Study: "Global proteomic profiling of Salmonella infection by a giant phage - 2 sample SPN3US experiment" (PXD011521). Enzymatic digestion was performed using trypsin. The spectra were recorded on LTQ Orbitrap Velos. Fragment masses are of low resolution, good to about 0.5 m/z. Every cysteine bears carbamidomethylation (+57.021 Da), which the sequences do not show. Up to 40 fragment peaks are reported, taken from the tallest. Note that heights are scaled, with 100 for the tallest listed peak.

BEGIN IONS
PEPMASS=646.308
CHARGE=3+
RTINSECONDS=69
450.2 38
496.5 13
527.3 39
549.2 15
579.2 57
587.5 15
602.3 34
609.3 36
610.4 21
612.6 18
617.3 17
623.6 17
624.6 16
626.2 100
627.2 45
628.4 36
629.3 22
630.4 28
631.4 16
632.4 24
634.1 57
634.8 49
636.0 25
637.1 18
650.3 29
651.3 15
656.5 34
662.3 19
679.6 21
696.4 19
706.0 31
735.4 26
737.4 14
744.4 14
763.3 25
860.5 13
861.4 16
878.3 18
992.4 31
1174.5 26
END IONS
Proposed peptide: VVDNVVSTMNDIAESSEK [confident]
Chemical formula: C79H133N21O33S
Calculated mass: 1935.9095 Da
Bonds covered: 9 of 17
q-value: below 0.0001
Peak identities: y4 (450.2) | b5 (527.3) | y5 (579.2) | b6-NH3 (609.3) | y11++ (612.6) | b6 (626.2) | b6 M+1 (627.2) | y6 (650.3) | y6 M+1 (651.3) | y12++ (656.5) | b7-NH3 (696.4) | y13++ (706.0) | b14-H2O++ (735.4) | b14++ (744.4) | y7 (763.3) | y8 (878.3) | y9 (992.4) | b11 (1174.5)